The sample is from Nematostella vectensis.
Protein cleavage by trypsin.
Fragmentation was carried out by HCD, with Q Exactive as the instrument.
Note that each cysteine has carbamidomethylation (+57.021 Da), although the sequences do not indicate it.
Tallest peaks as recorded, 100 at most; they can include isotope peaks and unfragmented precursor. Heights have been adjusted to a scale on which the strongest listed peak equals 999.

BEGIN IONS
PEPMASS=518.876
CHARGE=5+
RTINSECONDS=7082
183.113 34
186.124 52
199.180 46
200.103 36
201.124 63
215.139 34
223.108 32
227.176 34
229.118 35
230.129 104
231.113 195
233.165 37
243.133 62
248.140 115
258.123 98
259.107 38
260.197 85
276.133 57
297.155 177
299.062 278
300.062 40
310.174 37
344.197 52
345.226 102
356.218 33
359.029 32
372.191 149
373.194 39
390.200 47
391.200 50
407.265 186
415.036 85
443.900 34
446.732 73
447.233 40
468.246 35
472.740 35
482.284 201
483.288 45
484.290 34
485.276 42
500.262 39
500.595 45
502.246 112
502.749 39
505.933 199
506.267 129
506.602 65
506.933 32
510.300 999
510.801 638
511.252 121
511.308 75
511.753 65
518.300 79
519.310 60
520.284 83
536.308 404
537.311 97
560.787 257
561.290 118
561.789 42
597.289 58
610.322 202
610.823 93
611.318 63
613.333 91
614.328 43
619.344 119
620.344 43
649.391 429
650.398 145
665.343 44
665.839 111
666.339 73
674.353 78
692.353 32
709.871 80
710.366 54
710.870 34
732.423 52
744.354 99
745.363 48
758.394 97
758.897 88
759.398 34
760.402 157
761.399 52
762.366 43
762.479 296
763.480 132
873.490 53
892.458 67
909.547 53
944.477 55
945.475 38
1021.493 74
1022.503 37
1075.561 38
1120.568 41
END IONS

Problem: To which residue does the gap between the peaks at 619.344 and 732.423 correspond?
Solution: Between the peaks lies a gap of 113.079, matching leucine or isoleucine (L/I), for which the residue mass is 113.084.

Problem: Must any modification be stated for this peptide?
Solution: No, there is none to report.

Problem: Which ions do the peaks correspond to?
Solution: y3 (345.226), y4 (482.284), y5 (619.344), y5^2 (310.174), y6 (732.423), y7 (892.458), y7^2 (446.732), y8 (1021.493), y8^2 (511.252), y9 (1120.568), y9^2 (560.787), y10^2 (610.322), y11^2 (674.353), y12^2 (709.871), y13^2 (758.394), y13^3 (505.933), b2 (243.133), b6 (762.366), b9 (1075.561), y8-H2O^2 (502.246), y11-H2O^2 (665.343), y11-NH3^2 (665.839), b4-H2O (468.246), b5-H2O (597.289), b6-H2O (744.354), b8-H2O (944.477), b8-H2O^2 (472.740), b11-H2O^2 (613.333), a2 (215.139), internal PAQ (297.155), internal EFL-H2O (372.191), internal EFL (390.200), internal EFL-H2O iso1 (373.194), y7^2 iso1 (447.233), y4 iso1 (483.288), y8-H2O^2 iso1 (502.749), y13^3 iso1 (506.267), y13^3 iso2 (506.602), y13^3 iso3 (506.933), y8^2 iso1 (511.753), y9^2 iso1 (561.290), y9^2 iso2 (561.789), y10^2 iso1 (610.823), y5 iso1 (620.344), y11-NH3^2 iso1 (666.339), b6-H2O iso1 (745.363), y13^2 iso1 (758.897), y13^2 iso2 (759.398), b8-H2O iso1 (945.475), y8 iso1 (1022.503)

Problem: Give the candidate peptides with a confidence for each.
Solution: ELKDEFLSLPAQVVECLHHGIR
Conf.: 99%
Looks chimeric with: QFLLEFLK (2+, m/z 519.31): y2 (260.197), b2 (276.133), y3 (407.265), y4 (536.308), y5 (649.391), y6 (762.479), y7 (909.547)